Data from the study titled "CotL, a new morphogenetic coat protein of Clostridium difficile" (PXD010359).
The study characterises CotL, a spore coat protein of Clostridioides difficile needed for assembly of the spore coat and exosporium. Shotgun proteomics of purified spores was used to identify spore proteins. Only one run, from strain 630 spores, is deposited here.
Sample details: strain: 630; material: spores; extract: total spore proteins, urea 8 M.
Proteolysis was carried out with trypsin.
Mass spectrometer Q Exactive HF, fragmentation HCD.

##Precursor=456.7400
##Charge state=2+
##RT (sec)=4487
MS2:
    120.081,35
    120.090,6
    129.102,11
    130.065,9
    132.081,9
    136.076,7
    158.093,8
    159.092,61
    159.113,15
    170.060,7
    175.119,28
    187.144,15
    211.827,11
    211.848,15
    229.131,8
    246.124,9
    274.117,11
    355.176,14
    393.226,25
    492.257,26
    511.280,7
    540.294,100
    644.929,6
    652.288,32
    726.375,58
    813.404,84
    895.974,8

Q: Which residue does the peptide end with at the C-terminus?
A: Arginine, R.

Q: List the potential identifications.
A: VSWFFAR (confidence 0.99)

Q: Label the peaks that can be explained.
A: y1+ 175.119 | y3+ 393.226 | y4+ 540.294 | y5+ 726.375 | y6+ 813.404 | y1-NH3+ 158.093 | y2-NH3+ 229.131 | b3-H2O+ 355.176 | a2+ 159.113 | int SW-CO 246.124 | int SW 274.117 | imm F 120.081 | imm W 159.092

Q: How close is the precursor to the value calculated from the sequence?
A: Calc. m/z 456.7400, error +0.1 ppm.

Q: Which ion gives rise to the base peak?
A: The ion y4+ accounts for m/z 540.294: the last 4 residues (FFAR), charge 1+.

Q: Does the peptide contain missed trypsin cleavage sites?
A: Zero missed sites.

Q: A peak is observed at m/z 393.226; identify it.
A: m/z 393.226 is identified as y3+, representing the last 3 residues (FAR), charge 1+.